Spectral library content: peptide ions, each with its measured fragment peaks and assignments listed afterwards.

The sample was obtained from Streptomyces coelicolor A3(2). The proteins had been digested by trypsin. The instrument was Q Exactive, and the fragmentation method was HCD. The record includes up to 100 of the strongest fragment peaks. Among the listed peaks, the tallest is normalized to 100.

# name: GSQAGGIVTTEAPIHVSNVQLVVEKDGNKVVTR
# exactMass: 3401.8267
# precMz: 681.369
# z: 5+
m/z | интенсивность | отнесение
--- | --- | ---
1079.614 | 100 | 
540.310 | 96 | 
186.086 | 90 | int AGG
101.071 | 85 | imm. Q
463.273 | 63 | 
713.460 | 51 | 
158.091 | 49 | y1-NH3
129.101 | 46 | 
773.456 | 40 | y7
110.071 | 37 | imm. H
888.483 | 32 | y8
912.163 | 32 | y25^3 13C
828.484 | 31 | 
1145.615 | 30 | y10
175.118 | 29 | y1
228.133 | 28 | int GGI
143.117 | 26 | 
271.174 | 26 | 
801.783 | 25 | y22^3 13C
878.481 | 24 | 
1244.686 | 23 | y11
1016.576 | 23 | y9
672.881 | 22 | y12^2 13C
708.060 | 22 | y19^3 13C
127.049 | 22 | b2-H2O
943.023 | 22 | y17^2
272.169 | 21 | 
1061.591 | 21 | 
255.107 | 20 | b3-H2O
992.559 | 20 | y18^2
173.127 | 19 | 
672.380 | 19 | y12^2
344.153 | 18 | b4
777.769 | 18 | y21^3
185.163 | 18 | 
201.122 | 18 | 
285.153 | 17 | 
382.205 | 17 | 
982.563 | 17 | 
273.117 | 17 | b3
622.841 | 17 | y11^2
911.833 | 16 | y25^3
774.448 | 16 | 
728.926 | 16 | y13^2
129.065 | 16 | 
375.232 | 16 | y3
838.793 | 16 | 
203.102 | 16 | 
508.791 | 15 | y9^2
185.091 | 15 | 
367.159 | 14 | 
1061.078 | 14 | y19^2
474.306 | 14 | y4
925.543 | 14 | 
1166.146 | 13 | y21^2
130.085 | 13 | 
145.060 | 13 | b2
707.723 | 12 | y19^3
573.312 | 12 | y10^2
237.133 | 12 | 
240.133 | 12 | 
213.158 | 12 | 
183.148 | 12 | 
231.096 | 12 | 
155.080 | 11 | 
299.169 | 11 | int AGGI
348.200 | 11 | int PIH
801.447 | 11 | y22^3
491.785 | 11 | 
553.271 | 11 | b7-H2O
200.138 | 11 | 
301.179 | 10 | 
589.844 | 10 | 
314.133 | 10 | 
183.111 | 10 | 
209.138 | 10 | 
128.106 | 10 | 
410.200 | 9 | 
729.412 | 9 | 
602.393 | 9 | y5
944.849 | 9 | y26^3
198.086 | 9 | 
141.064 | 8 | 
202.080 | 8 | 
784.435 | 8 | y14-NH3^2
269.122 | 8 | 
630.328 | 8 | 
144.076 | 8 | 
216.096 | 8 | 
906.487 | 8 | 
366.138 | 8 | 
358.690 | 8 | 
171.112 | 7 | 
675.642 | 7 | 
872.807 | 7 | 
564.304 | 7 | y10-H2O^2
258.143 | 5 | 
875.470 | 5 | 
302.134 | 5 | int TEA
870.525 | 5 | 
$$$$
Confidence: near certain

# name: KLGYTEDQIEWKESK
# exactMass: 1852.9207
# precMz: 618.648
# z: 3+
m/z | интенсивность | отнесение
--- | --- | ---
129.101 | 100 | y1-H2O
136.075 | 34 | imm. Y
807.382 | 19 | b7
234.143 | 17 | y2
345.174 | 17 | y3-H2O
141.101 | 16 | b3-H2O^2
159.091 | 16 | imm. W
491.280 | 14 | y4
175.118 | 13 | 
102.055 | 13 | imm. E
193.096 | 12 | 
677.353 | 12 | y5
880.449 | 11 | 
824.410 | 7 | 
363.185 | 6 | y3
692.354 | 6 | b6
130.086 | 6 | y1-NH3
788.399 | 6 | y6-H2O
240.133 | 6 | 
231.095 | 6 | 
993.513 | 6 | 
178.052 | 5 | 
298.153 | 5 | 
723.209 | 5 | 
197.163 | 5 | 
133.060 | 5 | 
147.111 | 5 | y1
315.177 | 5 | 
195.111 | 5 | 
444.216 | 5 | 
120.080 | 5 | 
919.460 | 4 | 
935.435 | 4 | b8
855.470 | 4 | 
213.085 | 4 | 
322.136 | 4 | int GYT
716.211 | 4 | 
409.730 | 4 | 
936.402 | 4 | 
573.258 | 4 | int EWKE
1387.598 | 4 | 
143.117 | 4 | 
215.137 | 4 | 
504.249 | 4 | 
670.327 | 4 | 
304.128 | 4 | int GYT-H2O
227.064 | 3 | 
570.323 | 3 | 
294.143 | 3 | 
346.123 | 3 | int TED
197.128 | 3 | 
894.508 | 3 | 
1036.844 | 3 | 
270.123 | 3 | 
110.071 | 3 | 
774.181 | 3 | 
116.070 | 3 | 
289.151 | 3 | 
512.370 | 3 | 
233.672 | 3 | 
216.134 | 3 | y2-H2O
242.186 | 3 | b2
124.382 | 3 | 
$$$$
Confidence: very likely

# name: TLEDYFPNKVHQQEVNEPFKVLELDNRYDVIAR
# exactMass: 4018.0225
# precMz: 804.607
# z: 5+
m/z | интенсивность | отнесение
--- | --- | ---
187.143 | 100 | a2
503.771 | 32 | y8^2
136.075 | 25 | imm. Y
215.137 | 23 | b2
120.080 | 19 | imm. F
458.305 | 16 | y4
129.101 | 16 | 
813.675 | 15 | 
974.529 | 14 | y16^2
813.925 | 14 | 
245.075 | 12 | int ED
101.071 | 11 | imm. Q
175.118 | 11 | y1
788.422 | 10 | y13^2
251.101 | 9 | int DY-CO
850.687 | 9 | 
738.889 | 9 | y12^2
850.442 | 8 | 
1096.572 | 8 | y18^2 13C
110.071 | 8 | imm. H
212.101 | 7 | int PN
952.716 | 7 | 
938.479 | 7 | y23^3 13C
217.132 | 7 | int FP-CO
408.137 | 7 | int EDY
813.432 | 6 | 
952.468 | 6 | 
340.194 | 6 | int PNK
1084.228 | 6 | y27^3
283.141 | 6 | 
920.460 | 5 | 
617.824 | 5 | y10^2
952.233 | 5 | 
279.095 | 5 | int DY
227.065 | 5 | int ED-H2O
439.264 | 5 | int PNKV
1085.545 | 5 | 
852.466 | 5 | y14^2
143.117 | 5 | 
650.356 | 5 | y16^3 13C
1096.078 | 4 | y18^2
682.345 | 4 | y11^2
142.122 | 4 | 
717.385 | 4 | 
169.132 | 4 | 
245.127 | 4 | int FP
459.205 | 4 | b4
266.122 | 4 | int HQ
704.369 | 4 | 
926.499 | 4 | y15^2 13C
736.402 | 3 | y6
102.055 | 3 | imm. E
947.970 | 3 | 
919.968 | 3 | 
650.020 | 3 | y16^3
1146.113 | 3 | 
227.100 | 3 | int EP
358.158 | 3 | int LED
243.133 | 3 | int LE
158.091 | 3 | y1-NH3
948.228 | 3 | 
576.328 | 3 | 
920.214 | 3 | 
229.128 | 3 | y2-NH3
240.096 | 3 | 
362.131 | 3 | 
323.167 | 3 | 
622.272 | 3 | b5
947.713 | 3 | 
1078.556 | 3 | 
344.179 | 3 | b3
237.133 | 3 | int VH
390.126 | 3 | int EDY-H2O
276.168 | 3 | int FK
199.069 | 3 | 
891.710 | 3 | 
1407.224 | 3 | 
1078.877 | 2 | 
1145.593 | 2 | y19^2
373.220 | 2 | int PFK
961.481 | 2 | 
1303.640 | 2 | 
832.429 | 2 | 
404.224 | 2 | 
809.414 | 2 | 
1006.540 | 2 | y8
549.235 | 2 | int DNRY
1040.063 | 2 | 
951.978 | 2 | 
887.120 | 2 | 
646.345 | 2 | 
421.252 | 2 | 
652.321 | 2 | 
155.092 | 2 | 
938.141 | 2 | y23^3
865.386 | 2 | 
850.183 | 2 | 
925.996 | 2 | y15^2
1086.517 | 2 | 
891.455 | 2 | 
$$$$
Confidence: near certain

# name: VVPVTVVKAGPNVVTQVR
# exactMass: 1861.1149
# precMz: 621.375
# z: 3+
m/z | интенсивность | отнесение
--- | --- | ---
169.132 | 100 | 
129.101 | 72 | 
1040.578 | 56 | y10
969.536 | 51 | y9
201.122 | 34 | 
173.127 | 32 | 
197.127 | 31 | 
171.148 | 27 | a2
602.356 | 22 | y5
912.514 | 20 | y8
503.290 | 19 | y4
684.400 | 18 | y6-NH3
734.428 | 18 | y14^2
175.117 | 18 | y1
1168.664 | 18 | y11
280.163 | 18 | int PVT-H2O
298.173 | 17 | int PVT
228.169 | 17 | 
110.071 | 16 | 
584.838 | 15 | y11^2
634.371 | 14 | y12^2
212.102 | 13 | 
136.075 | 11 | 
481.308 | 11 | 
311.169 | 11 | int PNV
120.080 | 7 | 
183.111 | 7 | 
182.128 | 7 | 
913.528 | 6 | 
474.264 | 6 | 
143.117 | 6 | 
379.229 | 6 | 
499.320 | 6 | 
232.138 | 5 | 
567.318 | 5 | 
300.187 | 5 | int VTV
127.085 | 5 | 
701.419 | 4 | y6
101.071 | 4 | imm. Q
832.993 | 4 | 
795.391 | 4 | 
784.460 | 4 | 
158.092 | 4 | y1-NH3
698.376 | 4 | 
203.103 | 4 | 
183.148 | 4 | 
199.142 | 4 | b2
868.473 | 4 | 
369.247 | 4 | 
1287.297 | 4 | 
1058.157 | 3 | 
404.726 | 3 | 
699.100 | 3 | 
373.740 | 3 | 
112.087 | 3 | imm. R-NH3
169.096 | 3 | 
516.817 | 3 | 
227.099 | 3 | 
695.560 | 3 | 
391.520 | 3 | 
143.080 | 3 | 
285.154 | 3 | 
105.273 | 3 | 
$$$$
Confidence: near certain

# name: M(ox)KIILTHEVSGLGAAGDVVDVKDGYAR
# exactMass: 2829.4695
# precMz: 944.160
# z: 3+
m/z | интенсивность | отнесение
--- | --- | ---
466.237 | 100 | y4
923.452 | 64 | y8
1022.516 | 56 | y9
808.424 | 49 | y7
389.218 | 46 | b3
709.355 | 43 | y6
129.101 | 39 | 
276.135 | 36 | b2
1293.630 | 35 | y12
581.260 | 34 | y5
212.138 | 32 | b2-CH4SO
110.071 | 30 | imm. H
1121.588 | 26 | y10
175.118 | 24 | y1
1364.667 | 20 | y13
325.220 | 19 | b3-CH4SO
502.299 | 18 | b4
698.376 | 16 | b13^2
239.111 | 15 | int TH
1492.724 | 15 | y15
734.401 | 15 | b14^2 13C
613.329 | 14 | b11^2
615.384 | 14 | b5
923.169 | 13 | 
1108.548 | 13 | y22^2
267.107 | 13 | int HE
733.900 | 13 | b14^2
491.769 | 12 | b8^2
368.155 | 12 | int THE
837.438 | 11 | 
1292.774 | 11 | 
511.768 | 11 | y9^2
244.091 | 10 | int AGD
184.106 | 10 | 
1165.080 | 10 | y23^2
855.441 | 9 | b17^2
187.107 | 9 | int VS
307.211 | 9 | 
561.296 | 9 | y10^2
647.321 | 9 | y12^2
1236.611 | 8 | y11
481.235 | 8 | int LTHE
270.179 | 8 | 
1058.016 | 8 | y21^2
693.383 | 8 | 
747.371 | 8 | y15^2 13C
1435.708 | 8 | y14
1295.617 | 7 | 
746.871 | 7 | y15^2
950.517 | 7 | 
669.870 | 7 | b12^2
371.207 | 7 | b3-H2O
656.372 | 7 | 
682.844 | 7 | y13^2
1750.844 | 7 | 
922.825 | 7 | p-CH4SO^3
594.323 | 7 | 
716.427 | 7 | b6
272.122 | 7 | int GDV
666.378 | 7 | 
701.899 | 7 | 
139.085 | 7 | 
136.075 | 7 | imm. Y
1278.674 | 7 | 
171.111 | 6 | int GL
1221.620 | 6 | y24^2
1017.603 | 6 | b9-CH4SO
580.303 | 6 | 
737.418 | 6 | 
315.164 | 6 | int SGLG
427.247 | 6 | b7^2
141.101 | 6 | 
769.918 | 6 | 
314.168 | 6 | int DVV
227.173 | 6 | int II
1279.156 | 6 | 
438.304 | 6 | b4-CH4SO
724.350 | 6 | 
1063.609 | 6 | 
894.461 | 6 | 
308.195 | 5 | b5^2
215.101 | 5 | int DV
853.494 | 5 | b7
383.266 | 4 | 
769.405 | 4 | 
372.148 | 4 | 
348.164 | 4 | 
439.228 | 4 | 
789.487 | 3 | b7-CH4SO
1749.869 | 3 | y18
193.095 | 3 | 
158.091 | 3 | y1-NH3
101.071 | 3 | int GA-CO
655.871 | 3 | 
280.165 | 3 | 
165.068 | 3 | 
1161.649 | 3 | b11-CH4SO
604.327 | 3 | b11-H2O^2
129.065 | 3 | int GA
229.128 | 3 | y2-NH3
$$$$
Confidence: near certain

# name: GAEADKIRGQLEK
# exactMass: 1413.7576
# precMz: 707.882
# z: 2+
m/z | интенсивность | отнесение
--- | --- | ---
129.101 | 100 | y1-H2O
764.385 | 67 | 
110.071 | 50 | 
101.071 | 45 | a2
129.065 | 42 | b2
102.055 | 34 | imm. E
258.143 | 32 | y2-H2O
147.112 | 31 | y1
863.456 | 30 | 
462.225 | 30 | 
677.352 | 29 | 
326.143 | 29 | 
181.048 | 29 | 
258.106 | 28 | b3
130.085 | 28 | y1-NH3
471.599 | 27 | 
843.506 | 24 | y7
333.186 | 24 | 
1086.617 | 21 | y9
178.052 | 21 | 
643.841 | 20 | y11^2
175.118 | 20 | 
971.585 | 19 | y8
699.374 | 18 | p-NH3^2
223.153 | 18 | 
579.331 | 17 | y10^2
590.322 | 17 | 
308.133 | 17 | 
621.329 | 17 | 
738.405 | 17 | 
639.341 | 17 | 
251.148 | 16 | 
981.456 | 16 | 
486.300 | 15 | y8^2
730.417 | 15 | y6
556.309 | 15 | y5-H2O
1098.525 | 15 | 
173.127 | 14 | 
120.080 | 14 | 
1157.643 | 14 | y10
201.122 | 14 | 
1140.603 | 14 | b11 13C
276.154 | 13 | y2
962.517 | 13 | 
634.842 | 13 | y11-H2O^2
382.696 | 13 | 
471.932 | 12 | 
1162.625 | 12 | 
201.086 | 12 | 
638.359 | 12 | 
698.879 | 11 | p-H2O^2
197.127 | 11 | 
1139.597 | 11 | b11
244.127 | 11 | 
900.427 | 11 | 
1158.630 | 10 | 
116.070 | 7 | 
635.334 | 7 | y11-NH3^2
1268.644 | 7 | b12
296.196 | 7 | 
534.625 | 6 | 
1026.525 | 6 | b10
1061.572 | 6 | 
136.075 | 6 | 
329.142 | 6 | b4
158.091 | 6 | 
216.132 | 6 | 
171.148 | 6 | 
581.819 | 6 | 
1287.681 | 6 | 
215.138 | 5 | 
1011.543 | 5 | 
1111.613 | 5 | a11
550.328 | 5 | 
883.519 | 5 | 
444.166 | 5 | b5
698.387 | 5 | 
713.379 | 5 | y6-NH3
481.761 | 5 | 
972.604 | 5 | 
1286.667 | 5 | 
186.085 | 5 | 
295.662 | 5 | 
898.467 | 4 | b9
1099.545 | 4 | 
685.343 | 4 | b7
522.266 | 4 | 
225.097 | 4 | 
389.238 | 4 | y3
450.720 | 4 | 
670.355 | 4 | y12-H2O^2
173.090 | 4 | 
722.946 | 4 | 
915.488 | 4 | 
570.307 | 4 | b11^2
528.290 | 4 | 
715.345 | 4 | 
769.433 | 4 | 
797.921 | 4 | 
230.111 | 4 | a3
$$$$
Confidence: near certain